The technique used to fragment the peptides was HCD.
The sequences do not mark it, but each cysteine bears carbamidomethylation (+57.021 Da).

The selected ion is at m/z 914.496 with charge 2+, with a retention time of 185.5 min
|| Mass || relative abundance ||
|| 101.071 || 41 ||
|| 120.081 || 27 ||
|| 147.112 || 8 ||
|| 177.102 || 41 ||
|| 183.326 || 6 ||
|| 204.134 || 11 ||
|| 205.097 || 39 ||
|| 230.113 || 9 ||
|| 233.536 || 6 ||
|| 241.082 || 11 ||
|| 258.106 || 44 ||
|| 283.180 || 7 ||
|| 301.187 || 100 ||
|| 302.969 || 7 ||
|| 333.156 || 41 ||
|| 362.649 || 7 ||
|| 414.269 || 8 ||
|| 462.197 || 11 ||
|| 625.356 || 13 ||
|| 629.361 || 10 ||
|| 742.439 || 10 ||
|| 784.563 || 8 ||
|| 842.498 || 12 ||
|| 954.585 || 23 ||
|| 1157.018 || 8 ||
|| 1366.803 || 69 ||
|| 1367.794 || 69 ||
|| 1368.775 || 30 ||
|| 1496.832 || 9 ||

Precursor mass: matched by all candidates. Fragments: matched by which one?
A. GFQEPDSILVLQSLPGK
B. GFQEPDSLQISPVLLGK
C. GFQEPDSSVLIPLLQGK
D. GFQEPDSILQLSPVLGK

Answer: A
Count the b and y ions that match: 10 for A, 7 for B, 6 for C and 7 for D.

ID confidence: confident
Fragment ions:
m/z 101.07: imm(Q)
m/z 120.08: imm(F)
m/z 147.11: y1
m/z 177.10: a2
m/z 204.13: y2
m/z 205.10: b2
m/z 230.11: internal QE-CO
m/z 258.11: internal QE
m/z 301.19: y3
m/z 333.16: b3
m/z 414.27: y4
m/z 462.20: b4
m/z 625.36: internal PDSILV
m/z 629.36: y6
m/z 742.44: y7
m/z 1366.80: y13
m/z 1367.79: y13 iso1